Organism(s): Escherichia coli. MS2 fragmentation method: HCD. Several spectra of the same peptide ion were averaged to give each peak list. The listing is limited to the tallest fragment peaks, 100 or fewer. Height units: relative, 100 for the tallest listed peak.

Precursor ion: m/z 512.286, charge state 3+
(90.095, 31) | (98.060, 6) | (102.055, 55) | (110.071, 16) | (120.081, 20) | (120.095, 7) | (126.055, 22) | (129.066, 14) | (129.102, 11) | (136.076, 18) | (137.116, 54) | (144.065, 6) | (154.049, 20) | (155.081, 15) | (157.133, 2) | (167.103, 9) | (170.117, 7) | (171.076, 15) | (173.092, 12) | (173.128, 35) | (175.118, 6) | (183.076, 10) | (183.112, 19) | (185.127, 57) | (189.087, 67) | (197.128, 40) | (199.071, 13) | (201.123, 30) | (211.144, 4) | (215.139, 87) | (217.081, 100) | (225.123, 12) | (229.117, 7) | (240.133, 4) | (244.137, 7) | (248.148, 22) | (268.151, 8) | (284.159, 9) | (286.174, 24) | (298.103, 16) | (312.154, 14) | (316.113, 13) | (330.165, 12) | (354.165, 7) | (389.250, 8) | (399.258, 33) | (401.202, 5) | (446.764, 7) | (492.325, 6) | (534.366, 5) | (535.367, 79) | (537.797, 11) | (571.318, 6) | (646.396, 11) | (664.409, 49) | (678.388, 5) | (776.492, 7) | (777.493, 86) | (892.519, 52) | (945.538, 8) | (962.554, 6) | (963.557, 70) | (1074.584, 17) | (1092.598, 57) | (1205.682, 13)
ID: ISEIEADLEK(+8)LTR(+10), almost certain
PTMs: a heavy SILAC label on K10 and a heavy SILAC label on R13 | Formula: C53[13C]12H113N11[15N]6O24 | Monoisotopic mass: 1533.8369 Da
Assignments: 102.055 = E immonium, 173.128 = a2, 183.112 = b2-H2O, 185.127 = y1, 189.087 = int. SE-CO, 197.128 = int. LT-H2O, 199.071 = int. SE-H2O, 201.123 = b2, 215.139 = int. LT, 217.081 = int. SE, 229.117 = int. DL, 286.174 = y2, 298.103 = int. EAD-H2O, 312.154 = b3-H2O, 316.113 = int. EAD, 330.165 = b3, 389.250 = y6++, 399.258 = y3, 446.764 = y7++, 492.325 = int. LEK(+8)L, 535.367 = y4, 537.797 = y9-H2O++, 646.396 = y5-H2O, 664.409 = y5, 777.493 = y6, 892.519 = y7, 945.538 = y8-H2O, 963.557 = y8, 1074.584 = y9-H2O, 1092.598 = y9, 1205.682 = y10